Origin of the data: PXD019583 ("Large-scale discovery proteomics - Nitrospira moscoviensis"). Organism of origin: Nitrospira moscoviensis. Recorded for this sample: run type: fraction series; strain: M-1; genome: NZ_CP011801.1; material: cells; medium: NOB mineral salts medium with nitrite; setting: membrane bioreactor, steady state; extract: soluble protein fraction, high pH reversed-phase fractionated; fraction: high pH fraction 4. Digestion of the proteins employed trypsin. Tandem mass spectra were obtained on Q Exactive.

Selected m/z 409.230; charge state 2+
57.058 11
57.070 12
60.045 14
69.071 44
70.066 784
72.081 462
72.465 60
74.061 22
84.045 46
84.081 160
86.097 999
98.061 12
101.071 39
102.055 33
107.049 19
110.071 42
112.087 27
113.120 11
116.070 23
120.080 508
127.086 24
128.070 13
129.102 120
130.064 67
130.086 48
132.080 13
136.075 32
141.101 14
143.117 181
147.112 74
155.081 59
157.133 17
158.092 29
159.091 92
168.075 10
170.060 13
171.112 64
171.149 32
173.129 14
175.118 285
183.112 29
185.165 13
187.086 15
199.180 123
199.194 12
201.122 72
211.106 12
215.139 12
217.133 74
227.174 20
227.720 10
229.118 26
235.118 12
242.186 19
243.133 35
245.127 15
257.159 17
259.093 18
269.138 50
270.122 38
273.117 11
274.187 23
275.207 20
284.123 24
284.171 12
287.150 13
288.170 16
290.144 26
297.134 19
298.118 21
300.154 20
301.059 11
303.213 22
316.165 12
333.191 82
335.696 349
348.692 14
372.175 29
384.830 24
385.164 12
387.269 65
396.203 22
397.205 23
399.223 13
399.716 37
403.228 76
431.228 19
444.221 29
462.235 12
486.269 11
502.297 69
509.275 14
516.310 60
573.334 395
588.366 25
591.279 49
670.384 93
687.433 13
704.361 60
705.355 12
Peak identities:
175.118 → y1 +R
274.187 → y2 +V
387.269 → y3 +L
516.310 → y4 +E
573.334 → y5 +G
670.384 → y6 +P
335.696 → y6(2+)
245.127 → b2 +FP
158.092 → y1-NH3
257.159 → y2-NH3
217.133 → a2
127.086 → internal PG-CO
155.081 → internal PG
215.139 → internal EL-CO
243.133 → internal EL
284.123 → internal PGE
300.154 → internal GEL
397.205 → internal PGEL
399.223 → internal GELV
70.066 → imm P
72.081 → imm V
84.045 → imm E-H2O
86.097 → imm L/I
102.055 → imm E
112.087 → imm R-NH3
120.080 → imm F
Top hit: FPGELVR 0.99
Mods: none; Calculated monoisotopic mass: 816.4494 Da; Bond coverage: 6 of 6; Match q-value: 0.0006; Protein: Polymerase nucleotidyl transferase domain-containing protein (NITMOv2_0578, A0A0K2G834); Observed mass: 816.445 Da; Residues whose order the peaks leave open: none